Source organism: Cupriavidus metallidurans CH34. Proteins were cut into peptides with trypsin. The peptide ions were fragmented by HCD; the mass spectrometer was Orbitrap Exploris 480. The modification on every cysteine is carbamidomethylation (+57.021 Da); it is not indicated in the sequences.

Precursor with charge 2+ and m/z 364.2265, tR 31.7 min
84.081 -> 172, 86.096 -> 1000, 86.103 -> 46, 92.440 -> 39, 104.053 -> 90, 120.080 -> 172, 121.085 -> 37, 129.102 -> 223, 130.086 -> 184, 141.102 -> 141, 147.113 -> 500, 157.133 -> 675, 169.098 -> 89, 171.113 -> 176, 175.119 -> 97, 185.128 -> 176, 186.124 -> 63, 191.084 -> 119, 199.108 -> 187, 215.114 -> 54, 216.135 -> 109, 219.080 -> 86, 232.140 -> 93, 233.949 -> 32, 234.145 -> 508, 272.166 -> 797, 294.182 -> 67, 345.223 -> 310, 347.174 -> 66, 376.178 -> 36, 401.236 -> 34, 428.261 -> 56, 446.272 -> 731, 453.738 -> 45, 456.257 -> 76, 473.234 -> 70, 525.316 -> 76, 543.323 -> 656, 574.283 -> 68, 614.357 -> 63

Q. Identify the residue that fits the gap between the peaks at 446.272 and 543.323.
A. Delta = 97.051; match: proline (P) (residue mass 97.053).

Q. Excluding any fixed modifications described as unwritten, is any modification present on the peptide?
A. Modifications to report: none.

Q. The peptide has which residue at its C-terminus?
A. That is arginine (R).

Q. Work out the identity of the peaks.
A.
imm L/I 86.096
int(AP-CO) 141.102
a2 157.133
int(AP) 169.098
int(LG) 171.113
y1 175.119
b2 185.128
int(PT) 199.108
y2-NH3 215.114
y2 232.140
y5^2 272.166
y3 345.223
y4-H2O 428.261
y4 446.272
y5-H2O 525.316
y5 543.323
y6 614.357

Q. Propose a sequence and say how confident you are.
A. LAPTLGR (0.99)

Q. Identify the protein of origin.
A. Tryptophan synthase beta chain (trpB, Q1LKI2), residues 374 to 380.